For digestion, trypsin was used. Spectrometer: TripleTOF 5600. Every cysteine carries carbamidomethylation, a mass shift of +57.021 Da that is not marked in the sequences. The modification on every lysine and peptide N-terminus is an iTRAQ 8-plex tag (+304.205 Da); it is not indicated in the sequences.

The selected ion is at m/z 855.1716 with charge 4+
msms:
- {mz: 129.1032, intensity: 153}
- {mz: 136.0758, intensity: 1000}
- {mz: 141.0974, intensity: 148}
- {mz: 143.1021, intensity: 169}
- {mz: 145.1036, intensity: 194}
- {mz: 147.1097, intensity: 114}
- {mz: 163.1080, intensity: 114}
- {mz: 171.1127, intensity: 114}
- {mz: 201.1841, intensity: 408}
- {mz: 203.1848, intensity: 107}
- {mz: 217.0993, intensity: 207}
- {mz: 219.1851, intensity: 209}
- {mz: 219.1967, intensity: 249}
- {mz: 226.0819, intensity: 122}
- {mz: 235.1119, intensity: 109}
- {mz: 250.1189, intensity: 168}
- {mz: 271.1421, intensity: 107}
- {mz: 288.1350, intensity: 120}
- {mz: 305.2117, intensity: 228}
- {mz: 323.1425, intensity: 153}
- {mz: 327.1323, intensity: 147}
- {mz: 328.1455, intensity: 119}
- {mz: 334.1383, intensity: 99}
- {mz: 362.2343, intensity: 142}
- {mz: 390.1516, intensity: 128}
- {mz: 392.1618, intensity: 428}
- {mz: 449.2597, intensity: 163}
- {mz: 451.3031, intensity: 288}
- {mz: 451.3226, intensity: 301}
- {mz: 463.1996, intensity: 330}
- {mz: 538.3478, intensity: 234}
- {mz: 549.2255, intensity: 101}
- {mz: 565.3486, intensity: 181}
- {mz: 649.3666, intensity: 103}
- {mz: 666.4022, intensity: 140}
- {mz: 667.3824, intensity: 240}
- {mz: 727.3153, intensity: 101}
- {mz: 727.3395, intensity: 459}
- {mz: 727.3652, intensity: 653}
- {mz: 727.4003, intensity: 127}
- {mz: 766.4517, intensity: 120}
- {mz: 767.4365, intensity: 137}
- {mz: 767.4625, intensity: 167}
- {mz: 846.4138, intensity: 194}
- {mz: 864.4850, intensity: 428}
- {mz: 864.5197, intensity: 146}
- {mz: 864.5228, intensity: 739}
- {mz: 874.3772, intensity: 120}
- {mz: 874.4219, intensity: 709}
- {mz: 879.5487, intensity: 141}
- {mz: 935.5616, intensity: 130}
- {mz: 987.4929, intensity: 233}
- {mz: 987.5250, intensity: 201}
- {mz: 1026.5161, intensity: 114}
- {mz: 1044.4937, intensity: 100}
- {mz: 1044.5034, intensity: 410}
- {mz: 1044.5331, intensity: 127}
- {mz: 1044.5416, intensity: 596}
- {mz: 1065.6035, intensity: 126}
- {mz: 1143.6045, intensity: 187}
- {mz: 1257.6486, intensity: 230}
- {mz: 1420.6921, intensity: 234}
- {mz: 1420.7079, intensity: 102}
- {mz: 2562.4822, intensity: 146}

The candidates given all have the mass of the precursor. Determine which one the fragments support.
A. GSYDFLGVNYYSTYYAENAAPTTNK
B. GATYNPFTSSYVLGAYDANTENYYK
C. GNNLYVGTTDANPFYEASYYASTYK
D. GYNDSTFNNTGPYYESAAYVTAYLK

Option A: GSYDFLGVNYYSTYYAENAAPTTNK. In terms of matched b and y ions, the counts are 14 for A, 3 for B, 2 for C and 2 for D.

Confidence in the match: 99%
Peak annotations: [(136.0758, "imm Y"), (271.1421, "int. GVN"), (305.2117, "whole tag"), (362.2343, "b_1"), (449.2597, "b_2"), (451.3226, "y_1"), (666.4022, "y_3"), (727.3652, "b_4"), (767.4625, "y_4"), (864.5197, "y_5"), (874.4219, "b_5"), (935.5616, "y_6"), (987.4929, "b_6"), (1026.5161, "b_7-H2O"), (1044.5331, "b_7"), (1143.6045, "b_8"), (1257.6486, "b_9"), (1420.7079, "b_10")]